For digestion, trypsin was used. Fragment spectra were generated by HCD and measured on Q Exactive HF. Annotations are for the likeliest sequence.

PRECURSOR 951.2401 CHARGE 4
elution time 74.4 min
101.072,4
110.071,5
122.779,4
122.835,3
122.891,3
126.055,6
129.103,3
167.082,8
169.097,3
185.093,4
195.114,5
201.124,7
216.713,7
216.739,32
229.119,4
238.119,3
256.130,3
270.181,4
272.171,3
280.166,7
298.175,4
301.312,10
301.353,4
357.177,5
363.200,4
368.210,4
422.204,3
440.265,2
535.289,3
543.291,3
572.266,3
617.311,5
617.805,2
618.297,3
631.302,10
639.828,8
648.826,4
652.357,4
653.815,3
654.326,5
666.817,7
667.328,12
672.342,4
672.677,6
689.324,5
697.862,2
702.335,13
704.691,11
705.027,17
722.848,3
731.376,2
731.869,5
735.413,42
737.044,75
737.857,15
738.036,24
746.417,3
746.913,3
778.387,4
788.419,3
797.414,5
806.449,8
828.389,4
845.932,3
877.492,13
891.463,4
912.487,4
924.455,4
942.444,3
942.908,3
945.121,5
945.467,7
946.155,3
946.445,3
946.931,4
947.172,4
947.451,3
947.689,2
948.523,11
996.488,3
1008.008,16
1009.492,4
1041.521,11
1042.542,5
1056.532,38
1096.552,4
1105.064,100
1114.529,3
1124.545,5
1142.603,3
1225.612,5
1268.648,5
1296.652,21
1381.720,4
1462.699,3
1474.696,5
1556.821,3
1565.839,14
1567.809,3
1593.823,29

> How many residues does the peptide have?
It contains 38 residues.

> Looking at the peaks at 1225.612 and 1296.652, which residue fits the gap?
The gap amounts to 71.040; the matching residue is alanine (A) at residue mass 71.037.

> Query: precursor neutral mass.
Subtract 1.00728 from the m/z and multiply the result by 4: 3800.931 Da.

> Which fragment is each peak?
ion	m/z
y2+ +PR	272.171
y4+ +PA	440.265
y7+ +PPT	735.413
y7++	368.210
y8+ +A	806.449
y9+ +A	877.492
y10+ +A	948.523
y11++ +H	543.291
y12+ +G	1142.603
y15+ +PAA	1381.720
y21++	1008.008
y21+++	672.342
y22++ +P	1056.532
y22+++	704.691
y23++ +P	1105.064
y23+++	737.044
b2+ +DL	229.119
b3+ +Q	357.177
b5+ +QS	572.266
b8+ +IAR	912.487
b9+ +E	1041.521
b11+ +PS	1225.612
b12+ +A	1296.652
b12++	648.826
b15+ +PSI	1593.823
b15++	797.414
b16++ +P	845.932
y23-NH3++	1096.552
b12-H2O++	639.828
b14-H2O++	731.869
b15-H2O++	788.419
a2+	201.124
internal PS-H2O	167.082
internal AP	169.097
internal PS	185.093
internal PP	195.114
internal PSA-H2O	238.119
internal PSA	256.130
internal PSI-H2O	280.166
internal PSI	298.175
internal PPPA	363.200
internal PPPAYQ	654.326
Imm-Q	101.072
Imm-H	110.071
y21+++ M+1	672.677
y22+++ M+1	705.027

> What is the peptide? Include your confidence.
DLQQSIAREPSAPSIPPPAYQSSPAAGHAAAPPTPAPR - very strong, 99%